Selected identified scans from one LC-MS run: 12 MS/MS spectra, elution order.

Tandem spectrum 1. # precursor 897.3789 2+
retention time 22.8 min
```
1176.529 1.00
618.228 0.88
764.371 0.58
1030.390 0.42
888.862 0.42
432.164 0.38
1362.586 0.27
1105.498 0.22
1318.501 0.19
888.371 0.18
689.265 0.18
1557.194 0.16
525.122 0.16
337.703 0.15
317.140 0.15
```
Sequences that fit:
1. RC(cam)DADAPEDQC(cam)TVTR (prob. 90%)
Calculated monoisotopic mass: 1792.7468 Da
Intensity explained: 91%
From protein: Lysosomal cobalamin transport escort protein LMBD1 (LMBRD1, Q9NUN5)
Observed mass: 1792.743 Da
Stretches of unproven order: R1-C2, A4-D5, P7-D9, Q10-C11, T12-R15
Annotated peaks:
```
1176.529 1.00 y10
618.228 0.88 b5
764.371 0.58 y6
1030.390 0.42 b9
888.862 0.42 precursor-NH3++
432.164 0.38 b3
1362.586 0.27 y12
1105.498 0.22 y9
1318.501 0.19 b11
888.371 0.18 precursor-H2O++
689.265 0.18 b6
1557.194 0.16 unknown
525.122 0.16 unknown
337.703 0.15 unknown
317.140 0.15 b2
```

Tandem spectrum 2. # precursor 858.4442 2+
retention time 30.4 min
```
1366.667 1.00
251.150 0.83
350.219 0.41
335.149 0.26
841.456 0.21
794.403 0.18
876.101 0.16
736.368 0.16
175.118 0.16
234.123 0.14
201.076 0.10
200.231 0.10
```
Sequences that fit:
1. LHVPEKFEPTHPER (prob. 90%)
Calculated monoisotopic mass: 1714.8791 Da
Intensity explained: 69%
From protein: Sodium bicarbonate cotransporter 3 (SLC4A7, Q9Y6M7)
Observed mass: 1714.874 Da
Stretches of unproven order: L1-H2, P4-E8, P9-E13
Annotated peaks:
```
1366.667 1.00 y11
251.150 0.83 b2
350.219 0.41 b3
335.149 0.26 unknown
841.456 0.21 unknown
794.403 0.18 unknown
876.101 0.16 unknown
736.368 0.16 y6
175.118 0.16 y1
234.123 0.14 unknown
201.076 0.10 unknown
200.231 0.10 unknown
```

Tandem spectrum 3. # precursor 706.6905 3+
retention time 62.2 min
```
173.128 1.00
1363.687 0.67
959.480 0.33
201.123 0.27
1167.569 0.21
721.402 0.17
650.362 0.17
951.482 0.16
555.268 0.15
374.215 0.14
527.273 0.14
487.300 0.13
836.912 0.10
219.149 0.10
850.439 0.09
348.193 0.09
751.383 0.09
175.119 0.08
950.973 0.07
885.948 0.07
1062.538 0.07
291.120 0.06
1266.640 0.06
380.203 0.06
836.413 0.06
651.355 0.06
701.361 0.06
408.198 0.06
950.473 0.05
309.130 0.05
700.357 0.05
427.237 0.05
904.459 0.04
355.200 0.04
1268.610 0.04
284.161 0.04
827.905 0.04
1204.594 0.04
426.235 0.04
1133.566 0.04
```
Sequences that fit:
1. TVFVGNHPVSETEAYIAQR (prob. 99%)
Calculated monoisotopic mass: 2117.0542 Da
Intensity explained: 81%
From protein: Phospholipid-transporting ATPase IG (ATP11C, Q8NB49)
Observed mass: 2117.050 Da
Stretches of unproven order: T1-V2, G5-H7, V9-E11, A17-Q18
Annotated peaks:
```
173.128 1.00 a2
1363.687 0.67 y12
959.480 0.33 y17++
201.123 0.27 b2
1167.569 0.21 b11
721.402 0.17 y6
650.362 0.17 y5
951.482 0.16 y8
555.268 0.15 unknown
374.215 0.14 y3
527.273 0.14 unknown
487.300 0.13 y4
836.912 0.10 y15++ isotope
219.149 0.10 unknown
850.439 0.09 y7
348.193 0.09 b3
751.383 0.09 unknown
175.119 0.08 y1
950.973 0.07 y17-NH3++
885.948 0.07 y16++
1062.538 0.07 y9-H2O
291.120 0.06 unknown
1266.640 0.06 y11
380.203 0.06 unknown
836.413 0.06 y15++
651.355 0.06 unknown
701.361 0.06 unknown
408.198 0.06 internal VGNH
950.473 0.05 y17-H2O++
309.130 0.05 internal GNH
700.357 0.05 unknown
427.237 0.05 unknown
904.459 0.04 unknown
355.200 0.04 unknown
1268.610 0.04 b12
284.161 0.04 internal PVS
827.905 0.04 y15-NH3++
1204.594 0.04 unknown
426.235 0.04 unknown
1133.566 0.04 unknown
```

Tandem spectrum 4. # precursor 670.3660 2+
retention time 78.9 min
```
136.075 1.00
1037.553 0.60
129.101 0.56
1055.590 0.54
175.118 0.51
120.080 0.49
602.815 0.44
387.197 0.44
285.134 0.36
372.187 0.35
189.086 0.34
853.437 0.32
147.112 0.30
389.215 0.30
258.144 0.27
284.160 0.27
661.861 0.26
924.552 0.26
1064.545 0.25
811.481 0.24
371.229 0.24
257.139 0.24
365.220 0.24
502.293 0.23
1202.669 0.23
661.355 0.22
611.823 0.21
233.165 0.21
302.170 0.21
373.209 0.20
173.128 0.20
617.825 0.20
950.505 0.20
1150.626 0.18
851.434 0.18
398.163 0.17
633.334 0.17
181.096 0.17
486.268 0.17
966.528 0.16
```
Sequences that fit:
1. HFMLGIAPNLAR (prob. 90%)
Calculated monoisotopic mass: 1338.7231 Da
Intensity explained: 29%
From protein: D-glucuronyl C5-epimerase (GLCE, O94923)
Observed mass: 1338.717 Da
Stretches of unproven order: G5-A11
Annotated peaks:
```
136.075 1.00 unknown
1037.553 0.60 unknown
129.101 0.56 unknown
1055.590 0.54 y10
175.118 0.51 y1
120.080 0.49 Imm-F
602.815 0.44 unknown
387.197 0.44 unknown
285.134 0.36 b2
372.187 0.35 unknown
189.086 0.34 unknown
853.437 0.32 unknown
147.112 0.30 unknown
389.215 0.30 unknown
258.144 0.27 unknown
284.160 0.27 unknown
661.861 0.26 precursor-NH3++
924.552 0.26 y9
1064.545 0.25 unknown
811.481 0.24 y8
371.229 0.24 unknown
257.139 0.24 a2
365.220 0.24 unknown
502.293 0.23 unknown
1202.669 0.23 y11
661.355 0.22 precursor-H2O++
611.823 0.21 unknown
233.165 0.21 unknown
302.170 0.21 unknown
373.209 0.20 unknown
173.128 0.20 unknown
617.825 0.20 unknown
950.505 0.20 unknown
1150.626 0.18 unknown
851.434 0.18 unknown
398.163 0.17 b3-H2O
633.334 0.17 unknown
181.096 0.17 unknown
486.268 0.17 unknown
966.528 0.16 unknown
```

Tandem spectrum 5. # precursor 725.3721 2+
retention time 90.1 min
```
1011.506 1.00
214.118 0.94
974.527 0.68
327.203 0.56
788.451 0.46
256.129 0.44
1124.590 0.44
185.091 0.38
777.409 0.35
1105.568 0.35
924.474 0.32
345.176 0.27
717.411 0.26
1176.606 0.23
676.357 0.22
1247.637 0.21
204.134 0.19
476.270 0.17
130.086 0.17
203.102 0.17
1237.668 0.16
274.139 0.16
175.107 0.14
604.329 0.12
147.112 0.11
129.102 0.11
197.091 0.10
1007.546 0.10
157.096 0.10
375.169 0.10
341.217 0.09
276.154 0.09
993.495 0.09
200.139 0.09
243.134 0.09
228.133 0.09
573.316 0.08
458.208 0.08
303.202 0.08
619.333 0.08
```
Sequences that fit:
1. TTAAMWALQTVEK (prob. 99%)
Calculated monoisotopic mass: 1448.7334 Da
Intensity explained: 48%
From protein: Transmembrane protein 205 (TMEM205, Q6UW68)
Observed mass: 1448.730 Da
Stretches of unproven order: T10-V11
Annotated peaks:
```
1011.506 1.00 unknown
214.118 0.94 unknown
974.527 0.68 y8
327.203 0.56 unknown
788.451 0.46 y7
256.129 0.44 b3-H2O
1124.590 0.44 unknown
185.091 0.38 b2-H2O
777.409 0.35 unknown
1105.568 0.35 y9
924.474 0.32 unknown
345.176 0.27 b4
717.411 0.26 y6
1176.606 0.23 y10
676.357 0.22 unknown
1247.637 0.21 y11
204.134 0.19 unknown
476.270 0.17 y4
130.086 0.17 y1-NH3
203.102 0.17 b2
1237.668 0.16 unknown
274.139 0.16 b3
175.107 0.14 a2
604.329 0.12 y5
147.112 0.11 y1
129.102 0.11 y1-H2O
197.091 0.10 unknown
1007.546 0.10 unknown
157.096 0.10 unknown
375.169 0.10 internal TAAM
341.217 0.09 unknown
276.154 0.09 y2
993.495 0.09 unknown
200.139 0.09 unknown
243.134 0.09 unknown
228.133 0.09 unknown
573.316 0.08 unknown
458.208 0.08 b5-H2O
303.202 0.08 unknown
619.333 0.08 unknown
```
Likely also present: VNLLSFTGSTQVGK/2 at m/z 725.90, with y2 204.134, b2 214.118, y3 303.202, b3 327.203, y7 676.357, y8 777.409, y9 924.474, y10 1011.506, y11 1124.590, y12 1237.668

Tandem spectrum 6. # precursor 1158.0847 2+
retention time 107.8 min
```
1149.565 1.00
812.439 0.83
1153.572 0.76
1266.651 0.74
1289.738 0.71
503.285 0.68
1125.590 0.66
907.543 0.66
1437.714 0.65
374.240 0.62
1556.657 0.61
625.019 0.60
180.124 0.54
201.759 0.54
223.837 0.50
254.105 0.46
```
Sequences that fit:
1. YLPRPANPDEIGNFIDENLK (prob. 90%)
Calculated monoisotopic mass: 2314.1594 Da
Intensity explained: 50%
From protein: Cadherin-1 (CDH1, P12830)
Observed mass: 2314.155 Da
Stretches of unproven order: Y1-N7, P8-E10, G12-N13, F14-D16, N18-K20
Annotated peaks:
```
1149.565 1.00 precursor-NH3++
812.439 0.83 b7
1153.572 0.76 b10
1266.651 0.74 b11
1289.738 0.71 unknown
503.285 0.68 y4
1125.590 0.66 unknown
907.543 0.66 unknown
1437.714 0.65 b13
374.240 0.62 y3
1556.657 0.61 unknown
625.019 0.60 unknown
180.124 0.54 unknown
201.759 0.54 unknown
223.837 0.50 unknown
254.105 0.46 unknown
```

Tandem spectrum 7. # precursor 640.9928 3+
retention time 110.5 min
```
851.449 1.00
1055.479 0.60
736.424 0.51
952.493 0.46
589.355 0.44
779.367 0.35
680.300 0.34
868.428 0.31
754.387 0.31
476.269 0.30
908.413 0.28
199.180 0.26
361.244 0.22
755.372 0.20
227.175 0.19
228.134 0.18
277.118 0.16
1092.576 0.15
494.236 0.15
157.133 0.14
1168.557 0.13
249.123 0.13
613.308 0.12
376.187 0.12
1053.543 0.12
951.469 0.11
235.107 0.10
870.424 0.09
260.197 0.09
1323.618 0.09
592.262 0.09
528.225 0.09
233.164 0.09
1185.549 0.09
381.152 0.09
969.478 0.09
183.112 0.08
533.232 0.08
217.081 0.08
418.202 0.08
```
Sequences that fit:
1. LNEHFLNTTDFLDTIK (prob. 99%)
Calculated monoisotopic mass: 1919.9629 Da
Intensity explained: 55%
From protein: Isocitrate dehydrogenase [NADP], mitochondrial (IDH2, P48735)
Observed mass: 1919.957 Da
Stretches of unproven order: L1-N2, E3-H4, F5-L6, I15-K16
Annotated peaks:
```
851.449 1.00 y7
1055.479 0.60 unknown
736.424 0.51 y6
952.493 0.46 y8
589.355 0.44 y5
779.367 0.35 unknown
680.300 0.34 unknown
868.428 0.31 b7
754.387 0.31 b6
476.269 0.30 y4
908.413 0.28 unknown
199.180 0.26 unknown
361.244 0.22 y3
755.372 0.20 unknown
227.175 0.19 unknown
228.134 0.18 b2
277.118 0.16 unknown
1092.576 0.15 unknown
494.236 0.15 b4
157.133 0.14 unknown
1168.557 0.13 unknown
249.123 0.13 unknown
613.308 0.12 unknown
376.187 0.12 internal DFL
1053.543 0.12 y9
951.469 0.11 b8-H2O
235.107 0.10 unknown
870.424 0.09 unknown
260.197 0.09 y2
1323.618 0.09 unknown
592.262 0.09 unknown
528.225 0.09 unknown
233.164 0.09 unknown
1185.549 0.09 b10
381.152 0.09 internal NEH
969.478 0.09 b8
183.112 0.08 unknown
533.232 0.08 unknown
217.081 0.08 internal TD
418.202 0.08 unknown
```

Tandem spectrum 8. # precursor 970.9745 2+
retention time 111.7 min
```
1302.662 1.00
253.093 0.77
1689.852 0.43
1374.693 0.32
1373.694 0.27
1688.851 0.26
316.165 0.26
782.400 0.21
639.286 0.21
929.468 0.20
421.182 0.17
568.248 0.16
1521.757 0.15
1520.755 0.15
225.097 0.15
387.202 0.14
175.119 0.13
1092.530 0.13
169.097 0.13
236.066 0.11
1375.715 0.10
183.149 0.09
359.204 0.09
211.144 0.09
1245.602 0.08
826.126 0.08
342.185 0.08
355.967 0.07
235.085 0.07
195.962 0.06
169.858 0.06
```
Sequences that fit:
1. DHPAFAPLYFPMELHR (prob. 99%)
Calculated monoisotopic mass: 1939.9403 Da
Intensity explained: 88%
From protein: Heme oxygenase 2 (HMOX2, P30519)
Observed mass: 1939.934 Da
Stretches of unproven order: D1-H2, P3-A4, P7-L8, P11-H15
Annotated peaks:
```
1302.662 1.00 y10
253.093 0.77 b2
1689.852 0.43 y14 isotope
1374.693 0.32 y11 isotope
1373.694 0.27 y11
1688.851 0.26 y14
316.165 0.26 internal PAF
782.400 0.21 y6
639.286 0.21 b6
929.468 0.20 y7
421.182 0.17 b4
568.248 0.16 b5
1521.757 0.15 y12 isotope
1520.755 0.15 y12
225.097 0.15 a2
387.202 0.14 internal PAFA
175.119 0.13 y1
1092.530 0.13 y8
169.097 0.13 internal PA
236.066 0.11 unknown
1375.715 0.10 unknown
183.149 0.09 internal PL-CO
359.204 0.09 unknown
211.144 0.09 internal PL
1245.602 0.08 unknown
826.126 0.08 unknown
342.185 0.08 unknown
355.967 0.07 unknown
235.085 0.07 b2-H2O
195.962 0.06 unknown
169.858 0.06 unknown
```

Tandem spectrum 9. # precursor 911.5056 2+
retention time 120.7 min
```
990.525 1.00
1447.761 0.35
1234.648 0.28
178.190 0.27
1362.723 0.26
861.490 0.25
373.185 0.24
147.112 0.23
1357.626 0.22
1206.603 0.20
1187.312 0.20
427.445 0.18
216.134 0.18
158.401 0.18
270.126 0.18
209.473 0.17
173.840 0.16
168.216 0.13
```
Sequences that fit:
1. RLSEVIYEPFQLLSK (prob. 90%)
Calculated monoisotopic mass: 1821.0036 Da
Intensity explained: 59%
From protein: Testis-expressed protein 2 (TEX2, Q8IWB9)
Observed mass: 1820.997 Da
Stretches of unproven order: R1-Y7, P9-F10, L12-S14
Annotated peaks:
```
990.525 1.00 b8
1447.761 0.35 y12-H2O
1234.648 0.28 b10
178.190 0.27 unknown
1362.723 0.26 b11
861.490 0.25 b7
373.185 0.24 internal PFQ
147.112 0.23 y1
1357.626 0.22 unknown
1206.603 0.20 unknown
1187.312 0.20 unknown
427.445 0.18 unknown
216.134 0.18 y2-H2O
158.401 0.18 unknown
270.126 0.18 unknown
209.473 0.17 unknown
173.840 0.16 unknown
168.216 0.13 unknown
```

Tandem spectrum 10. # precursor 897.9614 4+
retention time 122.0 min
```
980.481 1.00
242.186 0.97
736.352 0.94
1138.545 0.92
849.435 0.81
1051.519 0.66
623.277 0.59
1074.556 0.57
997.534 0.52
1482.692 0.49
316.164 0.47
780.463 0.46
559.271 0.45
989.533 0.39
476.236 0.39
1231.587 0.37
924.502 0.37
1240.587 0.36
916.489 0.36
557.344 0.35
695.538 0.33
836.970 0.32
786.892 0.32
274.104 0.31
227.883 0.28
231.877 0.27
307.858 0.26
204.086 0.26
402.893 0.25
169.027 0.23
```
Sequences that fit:
1. LKPAFIKPYGTVTAANSSFLTDGASAMLIM(ox)AEEK (prob. 90%)
Calculated monoisotopic mass: 3587.8255 Da
Intensity explained: 71%
From protein: Trifunctional enzyme subunit beta, mitochondrial (HADHB, P55084)
Observed mass: 3587.816 Da
Stretches of unproven order: L1-K2, P3-F5, I6-N16, S17-F19, T21-A24, A31-K34
Annotated peaks:
```
980.481 1.00 y8
242.186 0.97 b2
736.352 0.94 y6
1138.545 0.92 y10
849.435 0.81 y7
1051.519 0.66 y9
623.277 0.59 y5
1074.556 0.57 y10-CH4SO
997.534 0.52 b19++
1482.692 0.49 y14
316.164 0.47 internal PAF
780.463 0.46 unknown
559.271 0.45 y5-CH4SO
989.533 0.39 b29+++
476.236 0.39 y4
1231.587 0.37 unknown
924.502 0.37 unknown
1240.587 0.36 unknown
916.489 0.36 unknown
557.344 0.35 b5
695.538 0.33 unknown
836.970 0.32 b16++
786.892 0.32 unknown
274.104 0.31 internal TDG
227.883 0.28 unknown
231.877 0.27 unknown
307.858 0.26 unknown
204.086 0.26 unknown
402.893 0.25 unknown
169.027 0.23 unknown
```

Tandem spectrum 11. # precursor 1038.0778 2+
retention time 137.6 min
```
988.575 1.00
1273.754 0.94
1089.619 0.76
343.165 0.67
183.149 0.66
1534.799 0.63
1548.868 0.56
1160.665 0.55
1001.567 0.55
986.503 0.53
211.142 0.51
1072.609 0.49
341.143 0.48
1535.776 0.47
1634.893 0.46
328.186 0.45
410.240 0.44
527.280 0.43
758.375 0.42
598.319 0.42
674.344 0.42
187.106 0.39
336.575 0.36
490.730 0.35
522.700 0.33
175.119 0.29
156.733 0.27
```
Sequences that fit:
1. GGLDLAFQLATPNEIFLKK (prob. 90%)
Calculated monoisotopic mass: 2074.1463 Da
Intensity explained: 46%
From protein: Ufm1-specific protease 2 (UFSP2, Q9NUQ7)
Observed mass: 2074.141 Da
Stretches of unproven order: G1-D4, L5-A6, P12-K19
Annotated peaks:
```
988.575 1.00 y8
1273.754 0.94 y11
1089.619 0.76 y9
343.165 0.67 b4
183.149 0.66 unknown
1534.799 0.63 unknown
1548.868 0.56 y13
1160.665 0.55 y10
1001.567 0.55 unknown
986.503 0.53 unknown
211.142 0.51 unknown
1072.609 0.49 y9-NH3
341.143 0.48 internal PNE
1535.776 0.47 unknown
1634.893 0.46 unknown
328.186 0.45 unknown
410.240 0.44 unknown
527.280 0.43 b6
758.375 0.42 unknown
598.319 0.42 unknown
674.344 0.42 b7
187.106 0.39 unknown
336.575 0.36 unknown
490.730 0.35 unknown
522.700 0.33 unknown
175.119 0.29 unknown
156.733 0.27 unknown
```

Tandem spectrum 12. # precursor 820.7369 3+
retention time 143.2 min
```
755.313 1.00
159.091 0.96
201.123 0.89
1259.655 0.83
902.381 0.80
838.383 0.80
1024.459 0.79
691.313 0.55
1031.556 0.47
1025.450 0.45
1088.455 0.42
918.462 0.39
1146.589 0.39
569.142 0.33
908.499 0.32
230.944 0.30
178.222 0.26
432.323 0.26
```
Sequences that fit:
1. DIPNILDHDLIIWFGDM(ox)NFR (prob. 90%)
Calculated monoisotopic mass: 2459.1944 Da
Intensity explained: 77%
From protein: Inositol polyphosphate 5-phosphatase K (INPP5K, Q9BT40)
Observed mass: 2459.189 Da
Stretches of unproven order: D1-H8, D9-L10, G15-R20
Annotated peaks:
```
755.313 1.00 y6
159.091 0.96 Imm-W
201.123 0.89 a2
1259.655 0.83 b11
902.381 0.80 y7
838.383 0.80 y7-CH4SO
1024.459 0.79 y8-CH4SO
691.313 0.55 y6-CH4SO
1031.556 0.47 unknown
1025.450 0.45 unknown
1088.455 0.42 y8
918.462 0.39 b8
1146.589 0.39 b10
569.142 0.33 unknown
908.499 0.32 unknown
230.944 0.30 unknown
178.222 0.26 unknown
432.323 0.26 unknown
```

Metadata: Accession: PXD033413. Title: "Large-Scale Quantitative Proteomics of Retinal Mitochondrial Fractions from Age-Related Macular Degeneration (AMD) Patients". The material is from Homo sapiens. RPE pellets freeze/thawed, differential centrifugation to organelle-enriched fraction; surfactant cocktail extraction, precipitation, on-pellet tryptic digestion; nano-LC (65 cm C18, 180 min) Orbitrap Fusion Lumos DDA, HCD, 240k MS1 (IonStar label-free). Sample details: material: retinal pigment epithelium, organelle-enriched fraction; clinical group: early AMD (Minnesota Grading System stage 2). Protease: trypsin. MS/MS acquired on Orbitrap Fusion Lumos.